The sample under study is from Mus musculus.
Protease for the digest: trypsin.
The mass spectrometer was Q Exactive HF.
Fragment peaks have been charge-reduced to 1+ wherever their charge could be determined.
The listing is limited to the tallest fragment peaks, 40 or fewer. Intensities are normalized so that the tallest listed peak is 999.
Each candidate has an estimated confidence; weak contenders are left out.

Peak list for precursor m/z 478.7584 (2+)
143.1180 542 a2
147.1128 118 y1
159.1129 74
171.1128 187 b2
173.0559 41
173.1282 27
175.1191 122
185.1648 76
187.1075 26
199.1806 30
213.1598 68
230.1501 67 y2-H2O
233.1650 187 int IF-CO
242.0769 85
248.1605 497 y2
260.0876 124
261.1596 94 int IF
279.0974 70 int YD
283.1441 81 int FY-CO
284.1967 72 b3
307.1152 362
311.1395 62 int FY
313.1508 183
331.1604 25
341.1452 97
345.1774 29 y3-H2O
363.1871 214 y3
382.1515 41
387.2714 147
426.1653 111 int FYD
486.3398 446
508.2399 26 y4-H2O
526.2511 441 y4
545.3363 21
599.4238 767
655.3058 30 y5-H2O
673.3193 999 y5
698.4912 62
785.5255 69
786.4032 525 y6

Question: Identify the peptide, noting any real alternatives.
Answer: GLIFYDTK
Est. probability: 99%

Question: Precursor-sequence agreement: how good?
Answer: Taking 478.7580 as the calculated m/z, the error equals +0.8 ppm.

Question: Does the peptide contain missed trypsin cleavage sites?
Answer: Missed cleavages: none.

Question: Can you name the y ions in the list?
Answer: y1, y2, y3, y4, y5 and y6.